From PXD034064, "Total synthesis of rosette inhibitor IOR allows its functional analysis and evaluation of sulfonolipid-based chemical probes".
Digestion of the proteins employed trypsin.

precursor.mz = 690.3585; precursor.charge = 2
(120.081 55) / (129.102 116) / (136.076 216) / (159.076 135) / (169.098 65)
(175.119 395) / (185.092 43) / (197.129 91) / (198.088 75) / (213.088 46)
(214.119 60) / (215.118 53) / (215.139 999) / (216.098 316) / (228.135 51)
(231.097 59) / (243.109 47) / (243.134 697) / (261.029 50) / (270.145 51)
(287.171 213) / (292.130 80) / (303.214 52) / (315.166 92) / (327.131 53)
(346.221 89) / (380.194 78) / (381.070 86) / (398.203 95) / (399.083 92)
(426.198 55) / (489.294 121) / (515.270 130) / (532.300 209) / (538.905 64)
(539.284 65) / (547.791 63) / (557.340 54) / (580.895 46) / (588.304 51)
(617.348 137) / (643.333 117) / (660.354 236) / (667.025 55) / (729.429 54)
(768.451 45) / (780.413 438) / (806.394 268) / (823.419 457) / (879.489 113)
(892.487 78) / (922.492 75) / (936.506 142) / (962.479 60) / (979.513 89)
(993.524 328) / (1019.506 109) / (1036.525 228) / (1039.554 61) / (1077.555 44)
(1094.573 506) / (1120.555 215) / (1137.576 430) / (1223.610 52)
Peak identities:
ion	m/z
immonium Y	136.076
internal TG	159.076
y1+	175.119
internal TGG-H2O	198.088
internal ET-H2O	213.088
internal GGV	214.119
a2+	215.139
internal TGG	216.098
internal ET	231.097
b2+	243.134
internal YQ	292.130
internal TGGV	315.166
y2+	346.221
y3-NH3+	515.270
y3+	532.300
b6-H2O+	539.284
y4-NH3+	643.333
y4+	660.354
y5-NH3+	806.394
y5+	823.419
y6+	922.492
y7-NH3+	962.479
y7+	979.513
y8-NH3+	1019.506
y8+	1036.525
y9-NH3+	1120.555
y9+	1137.576
Proposed peptides:
#1 LETGGVYQWK(+43.01)R [90%]
Precursor mass error: +2.2 ppm; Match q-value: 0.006; Observed mass: 1378.702 Da; Residues whose order the peaks leave open: L1-E2